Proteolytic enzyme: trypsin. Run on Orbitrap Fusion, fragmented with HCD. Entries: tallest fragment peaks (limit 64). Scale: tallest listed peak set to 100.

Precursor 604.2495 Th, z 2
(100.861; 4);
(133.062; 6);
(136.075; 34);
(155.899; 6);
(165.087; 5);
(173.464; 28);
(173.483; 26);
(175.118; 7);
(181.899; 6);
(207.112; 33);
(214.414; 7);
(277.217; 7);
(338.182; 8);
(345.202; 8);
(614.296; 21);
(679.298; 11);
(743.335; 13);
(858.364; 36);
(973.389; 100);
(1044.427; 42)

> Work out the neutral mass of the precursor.
Using (m/z − 1.00728) × 2, the mass is 1206.484 Da.

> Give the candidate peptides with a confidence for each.
- YADDEFEYR	0.99

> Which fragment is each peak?
y(1) at 175.118 | y(2) at 338.182 | y(4) at 614.296 | y(5) at 743.335 | y(6) at 858.364 | y(7) at 973.389 | y(8) at 1044.427 | a(2) at 207.112 | immonium Y at 136.075

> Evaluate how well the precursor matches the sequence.
m/z calculated: 604.2487. Resulting error: +1.3 ppm.